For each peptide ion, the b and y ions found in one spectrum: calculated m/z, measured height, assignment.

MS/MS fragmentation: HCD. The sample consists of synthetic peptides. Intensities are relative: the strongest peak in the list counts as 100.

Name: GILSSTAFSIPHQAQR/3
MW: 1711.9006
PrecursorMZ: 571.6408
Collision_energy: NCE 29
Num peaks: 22
171.113 48 b2
175.119 31 y1
284.197 26 b3
303.178 7 y2
320.170 6 y5++
368.696 22 y6++
371.229 7 b4
425.238 7 y7++
468.754 11 y8++
502.273 11 y4
542.288 29 y9++
577.807 22 y10++
628.331 34 y11++
630.346 8 b7
639.332 11 y5
670.354 9 b13++
671.847 34 y12++
715.363 78 y13++
736.385 100 y6
771.905 40 y14++
849.469 15 y7
936.501 11 y8

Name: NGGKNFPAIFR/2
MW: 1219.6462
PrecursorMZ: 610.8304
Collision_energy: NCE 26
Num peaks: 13
172.072 4 b2
175.119 19 y1
229.093 7 b3
322.187 16 y2
357.188 9 b4
471.231 9 b5
496.787 16 y8++
525.298 21 y9++
553.809 30 y10++
603.361 67 y5
618.299 27 b6
750.430 44 y6
864.473 100 y7

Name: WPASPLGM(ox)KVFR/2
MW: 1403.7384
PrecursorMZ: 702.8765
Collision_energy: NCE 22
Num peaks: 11
175.119 12 y1
284.139 16 b2
355.176 40 b3
442.208 49 b4
482.276 16 y8++
561.310 30 y10++
609.837 100 y11++
652.345 11 b6
963.544 66 y8
1050.576 18 y9
1121.614 33 y10

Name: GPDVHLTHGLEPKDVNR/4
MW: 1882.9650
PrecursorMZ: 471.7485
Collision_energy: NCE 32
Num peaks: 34
155.081 18 b2
175.119 22 y1
270.108 29 b3
289.162 8 y2
316.180 8 y5++
364.706 100 y6++
369.177 2 b4
388.230 33 y3
388.876 12 y10+++
422.558 2 y11+++
429.217 15 b8++
429.227 15 y7++
460.253 4 y12+++
485.769 2 y8++
503.257 88 y4
505.939 57 y13+++
514.270 31 b10++
514.280 31 y9++
538.962 14 y14+++
577.304 45 y15+++
578.791 14 b11++
582.810 31 y10++
609.655 4 y16+++
619.320 4 b6
631.352 24 y5
633.333 31 y11++
689.875 25 y12++
720.367 4 b7
728.405 46 y6
758.405 11 y13++
857.448 10 y7
865.453 12 y15++
970.532 2 y8
1027.553 9 y9